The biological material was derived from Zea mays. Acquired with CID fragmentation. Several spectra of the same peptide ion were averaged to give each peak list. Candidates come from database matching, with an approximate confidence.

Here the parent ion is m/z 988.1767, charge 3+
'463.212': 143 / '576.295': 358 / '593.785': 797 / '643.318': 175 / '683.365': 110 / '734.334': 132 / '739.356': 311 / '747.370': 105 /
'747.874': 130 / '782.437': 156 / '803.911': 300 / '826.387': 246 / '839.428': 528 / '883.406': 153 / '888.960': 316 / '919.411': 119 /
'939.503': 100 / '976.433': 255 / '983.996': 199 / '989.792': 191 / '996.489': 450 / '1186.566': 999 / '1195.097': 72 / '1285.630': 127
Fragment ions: 734.334 y_7, 919.411 y_9 +GQ, 976.433 y_10 +G, 1186.566 y_12 +PI, 593.785 y_12++, 1285.630 y_13 +V, 643.318 y_13++, 983.996 y_20++, 463.212 b_4, 576.295 b_5 +L, 739.356 b_6 +Y, 826.387 b_7 +S, 883.406 b_8 +G, 996.489 b_9 +I
Candidate: AVEYLYSGIPVTAEIAVPIGGQGANTTDR
Probability correct: 90%
Molecular formula: C131H208N34O44; Calculated mass: 2961.5084 Da; Intensity explained: 69%; Bonds covered: 11 of 28